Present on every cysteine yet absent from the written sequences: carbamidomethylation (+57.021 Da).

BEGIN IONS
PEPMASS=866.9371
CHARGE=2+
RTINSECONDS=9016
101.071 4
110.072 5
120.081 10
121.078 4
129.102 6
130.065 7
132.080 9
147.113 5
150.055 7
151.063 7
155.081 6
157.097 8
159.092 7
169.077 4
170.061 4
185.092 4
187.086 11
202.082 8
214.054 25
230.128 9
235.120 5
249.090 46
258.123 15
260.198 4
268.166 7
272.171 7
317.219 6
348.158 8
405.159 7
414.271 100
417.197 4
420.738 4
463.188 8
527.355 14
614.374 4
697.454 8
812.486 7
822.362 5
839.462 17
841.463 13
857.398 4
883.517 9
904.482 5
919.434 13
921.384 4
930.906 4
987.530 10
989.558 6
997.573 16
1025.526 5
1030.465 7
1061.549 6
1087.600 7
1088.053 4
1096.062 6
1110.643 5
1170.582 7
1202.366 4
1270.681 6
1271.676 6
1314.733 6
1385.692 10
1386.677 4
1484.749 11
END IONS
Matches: {"TM[+15.9949]VDCLNAN[+0.9840]GILPGIK": "50%", "TM[+15.9949]VDCLNAN[+0.9840]GIIPGIK": "50%"}
Mass alone cannot separate the I and L versions.
Neutral mass: 1731.860 Da
Peak assignments (top candidate):
mz,ion
129.102,y1-H2O
147.113,y1
155.081,PG internal
185.092,b2-CH4SO
249.090,b2
260.198,y2
268.166,LPG internal
317.219,y3
348.158,b3
414.271,y4
463.188,b4
527.355,y5
697.454,y7
812.486,y8
883.517,y9
921.384,b8
997.573,y10
1110.643,y11
1270.681,y12
1271.676,y12 13C
1385.692,y13
1484.749,y14

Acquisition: Species of origin: Physcomitrium patens. Recorded for this sample: material: protonema; treatment: low light; mixed genotypes: wild type background (plastid roGFP2 sensor line) and gr1 knockout. The proteins were cleaved with trypsin. Data were collected with HCD fragmentation on Q Exactive.